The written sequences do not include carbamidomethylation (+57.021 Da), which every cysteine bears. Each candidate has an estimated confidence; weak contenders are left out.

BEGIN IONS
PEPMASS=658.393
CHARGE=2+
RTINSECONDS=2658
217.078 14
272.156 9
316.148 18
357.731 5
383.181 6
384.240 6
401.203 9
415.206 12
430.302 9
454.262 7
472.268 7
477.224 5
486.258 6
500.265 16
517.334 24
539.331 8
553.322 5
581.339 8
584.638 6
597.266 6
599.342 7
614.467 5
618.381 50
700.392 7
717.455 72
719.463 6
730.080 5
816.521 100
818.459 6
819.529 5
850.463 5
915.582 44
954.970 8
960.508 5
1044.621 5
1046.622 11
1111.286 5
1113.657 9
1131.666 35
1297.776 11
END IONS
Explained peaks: [(717.455, "y7"), (816.521, "y8 +V"), (915.582, "y9 +V"), (401.203, "b4"), (500.265, "b5 +V"), (599.342, "b6 +V"), (383.181, "b4-H2O"), (581.339, "b6-H2O"), (472.268, "a5"), (272.156, "int. ISA")]
Top hit: EISAVVGVSKAKK (likely, 80%)
Measured neutral mass: 1314.771 Da

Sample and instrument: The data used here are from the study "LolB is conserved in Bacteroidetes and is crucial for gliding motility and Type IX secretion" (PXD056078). Biological source: Flavobacterium johnsoniae. Protein cleavage by trypsin. Spectra from timsTOF Pro.